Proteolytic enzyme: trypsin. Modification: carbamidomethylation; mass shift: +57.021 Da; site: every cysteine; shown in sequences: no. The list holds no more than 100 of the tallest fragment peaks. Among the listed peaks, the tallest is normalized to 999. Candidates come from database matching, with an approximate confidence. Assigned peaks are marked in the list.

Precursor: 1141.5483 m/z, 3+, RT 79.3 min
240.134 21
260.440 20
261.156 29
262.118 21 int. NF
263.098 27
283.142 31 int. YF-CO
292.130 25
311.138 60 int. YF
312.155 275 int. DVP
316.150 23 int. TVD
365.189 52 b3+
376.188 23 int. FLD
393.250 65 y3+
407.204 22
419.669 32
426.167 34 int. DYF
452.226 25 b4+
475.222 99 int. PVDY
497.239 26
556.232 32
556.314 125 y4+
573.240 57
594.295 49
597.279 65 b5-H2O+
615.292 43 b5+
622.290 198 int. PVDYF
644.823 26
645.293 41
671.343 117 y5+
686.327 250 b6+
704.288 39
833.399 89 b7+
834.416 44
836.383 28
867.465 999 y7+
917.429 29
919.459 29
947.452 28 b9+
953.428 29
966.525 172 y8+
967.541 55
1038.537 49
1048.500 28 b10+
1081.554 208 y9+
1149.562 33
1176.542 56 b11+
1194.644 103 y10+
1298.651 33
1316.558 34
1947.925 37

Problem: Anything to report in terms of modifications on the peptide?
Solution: Yes. Modification list: oxidation on M12.

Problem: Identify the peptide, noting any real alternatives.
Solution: INHSYAFGGTQM[Oxidation]TVDTVENFLDVPVDYFVK
P(correct): 0.99
Could also be: none

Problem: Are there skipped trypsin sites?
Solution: Zero missed sites.